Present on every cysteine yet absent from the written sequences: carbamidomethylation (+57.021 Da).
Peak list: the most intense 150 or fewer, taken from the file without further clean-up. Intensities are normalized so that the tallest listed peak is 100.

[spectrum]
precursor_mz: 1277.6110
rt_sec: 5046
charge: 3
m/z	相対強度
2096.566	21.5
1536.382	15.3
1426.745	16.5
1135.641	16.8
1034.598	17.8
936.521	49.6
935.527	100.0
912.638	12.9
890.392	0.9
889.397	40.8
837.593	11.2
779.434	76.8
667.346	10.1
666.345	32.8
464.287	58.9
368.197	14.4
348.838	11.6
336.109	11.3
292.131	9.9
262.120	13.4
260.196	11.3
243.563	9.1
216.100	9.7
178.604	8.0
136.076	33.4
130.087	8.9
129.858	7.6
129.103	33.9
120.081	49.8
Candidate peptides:
#1 SKENTNTNPSFYSLFNSTDDAAYQTVGVLSDGFLK (90%)
Elemental formula: C169H252N42O60
Calculated mass: 3829.7959 Da
Source protein: ATP-dependent zinc metalloprotease FtsH (ftsH, A0A0B7GPU4)
Neutral mass: 3829.811 Da
Interpreted peaks:
120.08: imm F
129.10: y1-H2O
130.09: y1-NH3
136.08: imm Y
216.10: internal NT
260.20: y2
262.12: internal FN
292.13: internal YQ
464.29: y4
666.35: y6
667.35: y6 isotope
779.43: y7
889.40: b8
935.53: y9
1034.60: y10
1135.64: y11
1426.75: y13

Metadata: Sample details: material: cell pellet. Protein digestion was performed with trypsin. The mass spectrometer was Q Exactive.